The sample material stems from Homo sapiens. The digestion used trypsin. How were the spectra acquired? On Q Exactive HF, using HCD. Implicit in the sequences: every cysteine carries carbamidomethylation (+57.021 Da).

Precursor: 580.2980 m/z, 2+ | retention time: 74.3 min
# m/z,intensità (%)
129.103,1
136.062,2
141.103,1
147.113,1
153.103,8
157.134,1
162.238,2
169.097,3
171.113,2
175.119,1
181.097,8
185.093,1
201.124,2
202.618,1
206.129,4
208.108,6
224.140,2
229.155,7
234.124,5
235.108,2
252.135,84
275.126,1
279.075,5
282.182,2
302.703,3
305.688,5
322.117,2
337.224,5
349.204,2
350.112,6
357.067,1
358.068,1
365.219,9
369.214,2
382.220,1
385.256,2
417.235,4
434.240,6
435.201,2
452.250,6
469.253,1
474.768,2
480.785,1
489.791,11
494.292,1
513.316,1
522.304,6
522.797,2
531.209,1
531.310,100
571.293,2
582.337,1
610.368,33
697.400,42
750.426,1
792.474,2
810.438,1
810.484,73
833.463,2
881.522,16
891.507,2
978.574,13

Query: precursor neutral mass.
It comes to 1158.581 Da, via (m/z − 1.00728) × 2.

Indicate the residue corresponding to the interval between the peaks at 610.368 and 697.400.
It works out to 87.032, which fits serine (S) (residue mass 87.032).

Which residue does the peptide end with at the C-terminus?
It is leucine or isoleucine (L/I).

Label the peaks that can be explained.
141.10 = internal PA-CO, 169.10 = internal PA, 181.10 = b2-H3PO4, 185.09 = internal SP, 201.12 = internal LS, 229.16 = y2, 252.14 = b3-H3PO4, 279.08 = b2, 282.18 = internal PAL, 305.69 = y5++, 322.12 = a3, 349.20 = y6++, 350.11 = b3, 365.22 = b4-H3PO4, 369.21 = internal PALS, 382.22 = internal PQR, 385.26 = y3, 417.24 = b8-H3PO4++, 452.25 = b5-H3PO4, 469.25 = internal SPQR, 480.79 = y9-H2O++, 489.79 = y9++, 513.32 = y4, 531.31 = precursor-H3PO4++, 571.29 = precursor-H2O++, 610.37 = y5, 697.40 = y6, 792.47 = y7-H2O, 810.48 = y7, 833.46 = b8-H3PO4, 881.52 = y8, 978.57 = y9

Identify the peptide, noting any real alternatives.
T[Phospho]PALSPQRPL
How sure: confident, 99%
Competing matches: n/a

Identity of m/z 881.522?
The peak at m/z 881.522 belongs to y8, i.e. the last 8 residues (ALSPQRPL), charge 1+.